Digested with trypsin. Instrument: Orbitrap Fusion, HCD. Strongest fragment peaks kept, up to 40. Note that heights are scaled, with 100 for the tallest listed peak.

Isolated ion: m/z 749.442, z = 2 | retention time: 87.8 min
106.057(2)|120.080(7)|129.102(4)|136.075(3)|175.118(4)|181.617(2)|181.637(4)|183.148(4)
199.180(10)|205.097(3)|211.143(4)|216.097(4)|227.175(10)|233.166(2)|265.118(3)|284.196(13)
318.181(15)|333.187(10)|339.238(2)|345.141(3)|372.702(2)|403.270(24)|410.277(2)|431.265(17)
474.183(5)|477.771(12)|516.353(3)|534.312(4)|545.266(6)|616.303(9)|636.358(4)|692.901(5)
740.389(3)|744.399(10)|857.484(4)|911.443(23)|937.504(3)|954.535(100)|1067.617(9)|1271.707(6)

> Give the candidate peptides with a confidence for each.
ILGFIPIKAPDSAR
How sure: 99%
Could also be: n/a

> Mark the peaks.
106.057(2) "unassigned"|120.080(7) "imm F"|129.102(4) "unassigned"|136.075(3) "unassigned"|175.118(4) "y1"|181.617(2) "unassigned"|181.637(4) "unassigned"|183.148(4) "internal-IP-CO"
199.180(10) "a2"|205.097(3) "internal-GF"|211.143(4) "internal-IP"|216.097(4) "unassigned"|227.175(10) "b2"|233.166(2) "unassigned"|265.118(3) "unassigned"|284.196(13) "b3"
318.181(15) "internal-LGF"|333.187(10) "y3"|339.238(2) "internal-PIK"|345.141(3) "unassigned"|372.702(2) "y7++"|403.270(24) "a4"|410.277(2) "internal-PIKA"|431.265(17) "b4"
474.183(5) "unassigned"|477.771(12) "y9++"|516.353(3) "unassigned"|534.312(4) "y10++"|545.266(6) "y5"|616.303(9) "y6"|636.358(4) "y12++"|692.901(5) "y13++"
740.389(3) "unassigned"|744.399(10) "y7"|857.484(4) "y8"|911.443(23) "unassigned"|937.504(3) "y9-NH3"|954.535(100) "y9"|1067.617(9) "y10"|1271.707(6) "y12"

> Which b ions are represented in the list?
b2, b3 and b4.

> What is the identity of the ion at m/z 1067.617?
The peak at m/z 1067.617 is the ion y10, which here means the last 10 residues (IPIKAPDSAR), charge 1+.

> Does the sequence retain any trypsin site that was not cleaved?
The number of missed sites is 1: after K8.